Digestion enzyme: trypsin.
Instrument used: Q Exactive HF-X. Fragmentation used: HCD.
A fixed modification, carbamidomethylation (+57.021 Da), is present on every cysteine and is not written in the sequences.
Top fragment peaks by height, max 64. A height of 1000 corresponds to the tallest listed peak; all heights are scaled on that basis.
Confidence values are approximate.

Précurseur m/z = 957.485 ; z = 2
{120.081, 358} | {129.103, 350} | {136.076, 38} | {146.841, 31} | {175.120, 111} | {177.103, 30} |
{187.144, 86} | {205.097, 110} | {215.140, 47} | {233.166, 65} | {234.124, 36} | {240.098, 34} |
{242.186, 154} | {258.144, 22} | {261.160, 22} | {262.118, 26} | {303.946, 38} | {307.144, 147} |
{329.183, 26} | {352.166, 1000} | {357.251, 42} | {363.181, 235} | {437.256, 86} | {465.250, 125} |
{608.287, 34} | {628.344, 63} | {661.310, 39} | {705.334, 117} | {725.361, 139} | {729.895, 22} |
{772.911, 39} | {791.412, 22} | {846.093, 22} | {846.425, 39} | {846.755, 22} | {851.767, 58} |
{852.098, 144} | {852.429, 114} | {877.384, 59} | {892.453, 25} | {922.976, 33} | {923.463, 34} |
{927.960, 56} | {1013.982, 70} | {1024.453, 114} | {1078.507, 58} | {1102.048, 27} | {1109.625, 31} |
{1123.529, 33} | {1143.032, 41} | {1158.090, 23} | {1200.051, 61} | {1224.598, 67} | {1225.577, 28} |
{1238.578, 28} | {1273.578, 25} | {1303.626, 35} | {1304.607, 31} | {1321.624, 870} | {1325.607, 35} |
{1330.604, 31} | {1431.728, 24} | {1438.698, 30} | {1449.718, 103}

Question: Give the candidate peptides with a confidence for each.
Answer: GFFIKPTVFGDVQDGMR, firm, 99%

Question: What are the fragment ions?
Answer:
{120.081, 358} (imm F) | {129.103, 350} (?) | {136.076, 38} (?) | {146.841, 31} (?) | {175.120, 111} (y1) | {177.103, 30} (a2) |
{187.144, 86} (?) | {205.097, 110} (b2) | {215.140, 47} (?) | {233.166, 65} (int FI-CO) | {234.124, 36} (?) | {240.098, 34} (?) |
{242.186, 154} (int IK) | {258.144, 22} (?) | {261.160, 22} (int FI) | {262.118, 26} (?) | {303.946, 38} (?) | {307.144, 147} (?) |
{329.183, 26} (?) | {352.166, 1000} (b3) | {357.251, 42} (?) | {363.181, 235} (y3) | {437.256, 86} (a4) | {465.250, 125} (b4) |
{608.287, 34} (?) | {628.344, 63} (?) | {661.310, 39} (y12^2) | {705.334, 117} (y6) | {725.361, 139} (y13^2) | {729.895, 22} (?) |
{772.911, 39} (?) | {791.412, 22} (?) | {846.093, 22} (?) | {846.425, 39} (y15-H2O^2) | {846.755, 22} (?) | {851.767, 58} (?) |
{852.098, 144} (?) | {852.429, 114} (?) | {877.384, 59} (y8) | {892.453, 25} (?) | {922.976, 33} (?) | {923.463, 34} (?) |
{927.960, 56} (?) | {1013.982, 70} (?) | {1024.453, 114} (y9) | {1078.507, 58} (?) | {1102.048, 27} (?) | {1109.625, 31} (?) |
{1123.529, 33} (y10) | {1143.032, 41} (?) | {1158.090, 23} (?) | {1200.051, 61} (?) | {1224.598, 67} (?) | {1225.577, 28} (?) |
{1238.578, 28} (?) | {1273.578, 25} (?) | {1303.626, 35} (?) | {1304.607, 31} (y12-NH3) | {1321.624, 870} (y12) | {1325.607, 35} (?) |
{1330.604, 31} (?) | {1431.728, 24} (?) | {1438.698, 30} (?) | {1449.718, 103} (y13)

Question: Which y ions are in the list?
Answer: y1, y3, y6, y8, y9, y10, y12 and y13.

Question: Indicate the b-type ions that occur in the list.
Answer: b2, b3 and b4.

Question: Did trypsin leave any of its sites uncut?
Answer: No site was missed.